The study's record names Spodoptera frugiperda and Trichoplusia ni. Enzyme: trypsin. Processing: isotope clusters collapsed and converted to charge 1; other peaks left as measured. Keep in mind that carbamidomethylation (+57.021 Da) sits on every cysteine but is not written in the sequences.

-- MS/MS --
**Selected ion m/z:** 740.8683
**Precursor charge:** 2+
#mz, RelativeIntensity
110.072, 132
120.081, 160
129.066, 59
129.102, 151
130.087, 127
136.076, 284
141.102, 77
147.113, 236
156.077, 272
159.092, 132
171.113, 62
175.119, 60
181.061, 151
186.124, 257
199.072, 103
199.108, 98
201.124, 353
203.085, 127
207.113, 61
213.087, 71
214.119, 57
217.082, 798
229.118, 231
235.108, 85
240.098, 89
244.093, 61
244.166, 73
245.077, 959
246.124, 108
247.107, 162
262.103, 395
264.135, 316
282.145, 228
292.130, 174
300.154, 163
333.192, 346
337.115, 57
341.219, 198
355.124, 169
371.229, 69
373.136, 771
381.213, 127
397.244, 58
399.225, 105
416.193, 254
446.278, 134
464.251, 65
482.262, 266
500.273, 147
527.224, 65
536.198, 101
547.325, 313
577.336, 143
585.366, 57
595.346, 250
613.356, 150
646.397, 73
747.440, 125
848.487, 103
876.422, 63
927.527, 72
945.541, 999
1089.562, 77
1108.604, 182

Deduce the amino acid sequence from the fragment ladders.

The precursor appears at m/z 740.8683 with charge 2+; its neutral mass is 1479.722 Da.

The y ladder begins at 19.018 (water plus a proton) and is read from the C-terminus:
y1 147.113: +128.095 = K
y2 333.192: +186.079 = W
y3 446.278: +113.086 = L/I
y4 547.325: +101.047 = T
y5 646.397: +99.072 = V
y6 747.440: +101.043 = T
y7 848.487: +101.047 = T
y8 945.541: +97.054 = P
y9 1108.604: +163.063 = Y
Last y ion to MH+: 372.13 = an unresolved gap

With a proton (1.007) as the starting point, the b ladder from the N-terminus reads:
b2 245.077: +244.070 = a gap consistent with D + E, or M(+15.99) + P
b3 373.136: +128.059 = Q
b4 536.198: +163.062 = Y

Reading, N- to C-terminus: <gap 244.070>QYPTTVTLWK (unresolved stretches are given as masses). L = Leu or Ile.

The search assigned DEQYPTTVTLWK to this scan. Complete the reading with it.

244.070 Da is DE, whose residues add up to 244.070.
Its calculated mass is 1479.725 Da, and the precursor gives 1479.722.

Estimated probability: 0.99
Assignments:
| m/z | ion |
|---|---|
| 147.11 | y1 |
| 333.19 | y2 |
| 446.28 | y3 |
| 547.33 | y4 |
| 646.40 | y5 |
| 747.44 | y6 |
| 848.49 | y7 |
| 945.54 | y8 |
| 1108.60 | y9 |
| 245.08 | b2 |
| 373.14 | b3 |
| 536.20 | b4 |
| 129.10 | y1-H2O |
| 130.09 | y1-NH3 |
| 927.53 | y8-H2O |
| 355.12 | b3-H2O |
| 217.08 | a2 |
| 171.11 | internal-PT-CO |
| 199.11 | internal-PT |
| 201.12 | internal-TV |
| 264.14 | internal-QY-CO |
| 282.15 | internal-PTT-H2O |
| 292.13 | internal-QY |
| 300.15 | internal-PTT |
| 399.23 | internal-PTTV |
| 500.27 | internal-PTTVT |
| 613.36 | internal-PTTVTL |
| 136.08 | imm. Y |
| 159.09 | imm. W |